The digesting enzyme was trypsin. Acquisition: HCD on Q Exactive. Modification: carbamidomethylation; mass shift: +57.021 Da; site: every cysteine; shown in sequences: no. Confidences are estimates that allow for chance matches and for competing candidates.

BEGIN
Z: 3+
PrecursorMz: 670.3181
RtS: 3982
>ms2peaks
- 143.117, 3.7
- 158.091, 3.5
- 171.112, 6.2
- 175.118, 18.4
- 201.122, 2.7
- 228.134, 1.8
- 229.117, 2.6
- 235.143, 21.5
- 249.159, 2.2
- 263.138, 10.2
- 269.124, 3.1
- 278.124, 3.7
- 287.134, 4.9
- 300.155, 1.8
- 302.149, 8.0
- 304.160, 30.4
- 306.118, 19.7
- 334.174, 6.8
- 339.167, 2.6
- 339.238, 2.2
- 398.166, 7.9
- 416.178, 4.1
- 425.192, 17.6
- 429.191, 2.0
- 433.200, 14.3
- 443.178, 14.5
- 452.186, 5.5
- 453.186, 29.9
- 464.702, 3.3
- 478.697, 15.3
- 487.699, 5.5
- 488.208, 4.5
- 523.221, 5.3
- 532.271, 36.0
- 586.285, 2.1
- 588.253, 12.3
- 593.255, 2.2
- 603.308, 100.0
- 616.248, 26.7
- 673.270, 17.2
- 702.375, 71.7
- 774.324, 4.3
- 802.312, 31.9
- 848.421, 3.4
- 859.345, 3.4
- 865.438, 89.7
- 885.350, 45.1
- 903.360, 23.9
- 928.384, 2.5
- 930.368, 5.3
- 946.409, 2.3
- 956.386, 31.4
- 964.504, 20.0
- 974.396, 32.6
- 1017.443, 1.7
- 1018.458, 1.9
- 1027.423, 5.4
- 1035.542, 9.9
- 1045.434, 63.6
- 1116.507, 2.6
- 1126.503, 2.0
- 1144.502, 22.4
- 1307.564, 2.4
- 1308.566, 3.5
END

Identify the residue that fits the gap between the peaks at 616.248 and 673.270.
The residue mass of glycine (G) is 57.021, which matches the gap of 57.022.

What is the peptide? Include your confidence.
(pyro)-QGHFYGETAAVYVAVEER, confident, 99%

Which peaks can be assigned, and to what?
  143.117 int(AV-CO)
  158.091 y1-NH3+
  171.112 int(AV)
  175.118 y1+
  201.122 int(VE-CO)
  229.117 int(VE)
  235.143 int(VY-CO)
  263.138 int(VY)
  278.124 a3+
  287.134 y2-NH3+
  300.155 int(AVE)
  304.160 y2+
  306.118 b3+
  334.174 int(AVY)
  416.178 y3-NH3+
  425.192 a4+
  433.200 y3+
  443.178 b8-H2O++
  452.186 b8++
  453.186 b4+
  478.697 b9-H2O++
  487.699 b9++
  523.221 b10++
  532.271 y4+
  586.285 y5-NH3+
  588.253 a5+
  603.308 y5+
  616.248 b5+
  673.270 b6+
  702.375 y6+
  802.312 b7+
  865.438 y7+
  885.350 b8-H2O+
  903.360 b8+
  956.386 b9-H2O+
  964.504 y8+
  974.396 b9+
  1017.443 a10+
  1027.423 b10-H2O+
  1035.542 y9+
  1045.434 b10+
  1116.507 a11+
  1144.502 b11+
  1307.564 b12+
  1308.566 b12+ isotope

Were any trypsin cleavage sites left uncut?
None.

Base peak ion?
The peak at m/z 603.308 comes from y5+, that is, the last 5 residues (AVEER), charge 1+.

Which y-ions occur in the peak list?
y1, y2, y3, y4, y5, y6, y7, y8 and y9.